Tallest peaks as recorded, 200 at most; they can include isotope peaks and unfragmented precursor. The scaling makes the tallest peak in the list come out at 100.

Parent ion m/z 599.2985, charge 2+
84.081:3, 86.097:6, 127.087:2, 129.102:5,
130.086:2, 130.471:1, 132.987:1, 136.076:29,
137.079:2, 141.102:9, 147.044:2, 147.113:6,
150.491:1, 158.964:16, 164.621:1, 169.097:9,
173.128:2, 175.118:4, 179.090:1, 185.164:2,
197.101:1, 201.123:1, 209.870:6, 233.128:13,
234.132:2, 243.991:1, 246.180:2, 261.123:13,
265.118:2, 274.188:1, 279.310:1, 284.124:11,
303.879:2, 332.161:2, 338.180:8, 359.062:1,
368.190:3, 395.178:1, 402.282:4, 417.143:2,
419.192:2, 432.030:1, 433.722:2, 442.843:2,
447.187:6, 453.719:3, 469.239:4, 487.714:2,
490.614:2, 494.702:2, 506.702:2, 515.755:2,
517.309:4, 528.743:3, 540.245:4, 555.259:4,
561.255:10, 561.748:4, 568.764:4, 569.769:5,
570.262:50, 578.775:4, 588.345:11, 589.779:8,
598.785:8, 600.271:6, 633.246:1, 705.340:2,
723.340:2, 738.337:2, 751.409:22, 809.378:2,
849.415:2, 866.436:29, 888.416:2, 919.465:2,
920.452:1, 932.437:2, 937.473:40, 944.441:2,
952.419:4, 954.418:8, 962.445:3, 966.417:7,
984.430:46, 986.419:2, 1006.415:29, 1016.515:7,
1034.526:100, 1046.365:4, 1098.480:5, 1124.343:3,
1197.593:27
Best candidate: YPADYADRVK (0.99)
Modified residues: none | Formula: C54H80N14O17 | Monoisotopic mass: 1196.5826 Da | Intensity explained: 55% | Bonds covered: 9 of 9 | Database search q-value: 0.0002 | Protein's organism: Nitrososphaera viennensis | Order taken from the database: none
Marked peaks:
84.081: imm(K-NH3)
129.102: y1-H2O
130.086: y1-NH3
136.076: imm(Y)
137.079: imm(Y) isotope
141.102: int. PA-CO
147.113: y1
169.097: int. PA
233.128: a2
234.132: a2 isotope
246.180: y2
261.123: b2
284.124: int. PAD
332.161: b3
402.282: y3
419.192: a4
433.722: y7++
447.187: b4
469.239: y8++
517.309: y4
588.345: y5
633.246: int. PADYAD
751.409: y6
849.415: y7-NH3
866.436: y7
919.465: y8-H2O
920.452: y8-NH3
937.473: y8
952.419: b8
1016.515: y9-H2O
1034.526: y9
1197.593: p

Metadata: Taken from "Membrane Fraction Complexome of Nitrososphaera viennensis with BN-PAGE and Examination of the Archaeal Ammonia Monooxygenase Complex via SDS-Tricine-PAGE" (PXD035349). The sample originates from Nitrososphaera viennensis EN76. The sample: strain: EN76; material: membrane fraction; medium: freshwater medium with ammonium chloride and pyruvate; setting: continuous bioreactor culture; extract: n-dodecyl-beta-D-maltoside solubilised membrane proteins, gel bands. The digest was prepared with trypsin. Acquisition instrument: Q Exactive HF. These are deconvoluted peaks, so an ion of higher charge, the precursor included, can appear at its 1+ m/z.